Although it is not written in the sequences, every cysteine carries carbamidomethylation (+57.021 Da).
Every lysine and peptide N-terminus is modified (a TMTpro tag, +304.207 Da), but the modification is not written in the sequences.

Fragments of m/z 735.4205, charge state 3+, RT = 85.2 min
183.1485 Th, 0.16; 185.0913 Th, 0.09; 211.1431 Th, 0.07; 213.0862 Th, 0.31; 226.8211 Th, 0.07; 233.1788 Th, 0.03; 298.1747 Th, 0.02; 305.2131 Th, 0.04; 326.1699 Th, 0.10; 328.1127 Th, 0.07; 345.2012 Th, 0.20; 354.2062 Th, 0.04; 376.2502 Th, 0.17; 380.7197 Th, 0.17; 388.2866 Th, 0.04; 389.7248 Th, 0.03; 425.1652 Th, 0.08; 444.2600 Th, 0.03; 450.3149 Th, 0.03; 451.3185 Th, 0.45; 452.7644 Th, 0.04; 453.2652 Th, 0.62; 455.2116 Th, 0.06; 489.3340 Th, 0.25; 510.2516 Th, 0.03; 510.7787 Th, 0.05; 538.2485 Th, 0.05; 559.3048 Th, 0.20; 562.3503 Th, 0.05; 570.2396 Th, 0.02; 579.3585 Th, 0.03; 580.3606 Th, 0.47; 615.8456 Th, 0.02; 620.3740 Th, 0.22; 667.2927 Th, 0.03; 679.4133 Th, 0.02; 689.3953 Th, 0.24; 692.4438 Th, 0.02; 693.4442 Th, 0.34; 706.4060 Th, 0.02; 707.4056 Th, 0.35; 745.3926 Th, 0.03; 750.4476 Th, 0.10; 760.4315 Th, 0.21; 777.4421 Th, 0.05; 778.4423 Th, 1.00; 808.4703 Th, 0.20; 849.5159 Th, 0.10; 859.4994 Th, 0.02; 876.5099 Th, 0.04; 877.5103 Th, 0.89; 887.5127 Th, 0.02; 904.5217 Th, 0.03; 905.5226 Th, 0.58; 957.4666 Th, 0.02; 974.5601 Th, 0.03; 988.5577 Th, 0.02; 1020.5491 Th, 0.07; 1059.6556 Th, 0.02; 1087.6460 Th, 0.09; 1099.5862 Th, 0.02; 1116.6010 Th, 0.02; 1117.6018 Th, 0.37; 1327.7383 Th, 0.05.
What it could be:
* ALMSAVPIPDPDLEK: 0.99
Mods: only the fixed ones | Molecular formula: C87[13C]14H168N18[15N]4O29S | Precursor error: -1.0 ppm | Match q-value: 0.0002 | Measured neutral mass: 2203.240 Da | Order not shown by the fragments: none
Labelled peaks:
y1 451.3185
y2 580.3606
y3 693.4442
y4 808.4703
y5 905.5226
y5(2+) 453.2652
y6 1020.5491
y6(2+) 510.7787
y7 1117.6018
y7(2+) 559.3048
y8(2+) 615.8456
y9 1327.7383
b1 376.2502
b2 489.3340
b3 620.3740
b4 707.4056
b5 778.4423
b6 877.5103
b7 974.5601
b8 1087.6460
y2-H2O 562.3503
y5-H2O 887.5127
y5-H2O(2+) 444.2600
y7-H2O 1099.5862
b4-H2O 689.3953
b5-H2O 760.4315
b6-H2O 859.4994
a4 679.4133
a5 750.4476
a6 849.5159
a8 1059.6556
internal PI-CO 183.1485
internal PD-CO 185.0913
internal PI 211.1431
internal PD 213.0862
internal IPD 326.1699
internal DPD 328.1127
internal PDPD 425.1652
internal PDLE 455.2116
internal PDPDL 538.2485
internal PDPDLE 667.2927
cleaved tag 305.2131

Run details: Enzymatic digestion was performed using trypsin. The instrument was Orbitrap Fusion Lumos.